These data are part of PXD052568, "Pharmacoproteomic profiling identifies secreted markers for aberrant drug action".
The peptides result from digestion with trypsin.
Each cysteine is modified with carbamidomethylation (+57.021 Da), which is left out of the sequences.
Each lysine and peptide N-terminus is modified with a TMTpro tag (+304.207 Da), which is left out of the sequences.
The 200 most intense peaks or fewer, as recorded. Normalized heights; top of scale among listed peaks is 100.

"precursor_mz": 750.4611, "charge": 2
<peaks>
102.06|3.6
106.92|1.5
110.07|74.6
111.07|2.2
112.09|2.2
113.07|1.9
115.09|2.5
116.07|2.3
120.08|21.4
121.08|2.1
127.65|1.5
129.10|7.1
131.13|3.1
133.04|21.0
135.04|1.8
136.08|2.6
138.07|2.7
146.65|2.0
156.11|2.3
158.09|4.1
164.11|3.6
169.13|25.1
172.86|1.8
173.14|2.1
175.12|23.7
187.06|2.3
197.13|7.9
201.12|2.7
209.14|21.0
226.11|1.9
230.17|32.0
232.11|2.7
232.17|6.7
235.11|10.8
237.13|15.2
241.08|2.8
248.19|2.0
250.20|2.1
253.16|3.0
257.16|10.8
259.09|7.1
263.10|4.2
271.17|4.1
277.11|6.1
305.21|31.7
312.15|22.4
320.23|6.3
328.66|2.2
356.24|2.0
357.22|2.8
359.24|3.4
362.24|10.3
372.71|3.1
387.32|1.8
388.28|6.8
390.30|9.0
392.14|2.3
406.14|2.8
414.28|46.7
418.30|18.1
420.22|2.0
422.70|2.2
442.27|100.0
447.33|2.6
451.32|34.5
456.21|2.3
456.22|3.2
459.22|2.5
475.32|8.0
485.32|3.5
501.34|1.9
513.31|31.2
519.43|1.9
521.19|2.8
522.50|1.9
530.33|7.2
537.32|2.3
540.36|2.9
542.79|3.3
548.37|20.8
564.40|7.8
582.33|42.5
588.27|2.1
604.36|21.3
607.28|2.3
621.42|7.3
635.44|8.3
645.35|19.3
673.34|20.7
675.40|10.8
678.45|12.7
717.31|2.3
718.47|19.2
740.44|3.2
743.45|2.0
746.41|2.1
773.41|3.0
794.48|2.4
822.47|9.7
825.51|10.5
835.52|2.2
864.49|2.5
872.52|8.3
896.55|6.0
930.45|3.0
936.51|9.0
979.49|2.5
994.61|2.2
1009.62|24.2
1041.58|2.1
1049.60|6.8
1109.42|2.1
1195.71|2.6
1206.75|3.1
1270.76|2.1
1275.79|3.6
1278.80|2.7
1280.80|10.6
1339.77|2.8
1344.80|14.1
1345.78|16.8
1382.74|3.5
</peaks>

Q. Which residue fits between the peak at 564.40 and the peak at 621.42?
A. Here the gap is 57.02, a match for glycine (G) with its residue mass of 57.02.

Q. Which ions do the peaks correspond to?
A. 451.32 (y1 +K), 564.40 (y2 +L), 621.42 (y3 +G), 678.45 (y4 +G), 825.51 (y5 +F), 896.55 (y6 +A), 362.24 (b1 +G), 475.32 (b2 +L), 604.36 (b3 +E), 675.40 (b4 +A), 822.47 (b5 +F), 936.51 (b7 +GG), 1049.60 (b8 +L), 447.33 (a2), 102.06 (immonium E), 120.08 (immonium F), 305.21 (tag ion), 131.13 (reporter), 121.08 (immonium F M+1)

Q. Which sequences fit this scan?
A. GLEAFGGLK
Match confidence: firm, 99%
Not ruled out: none close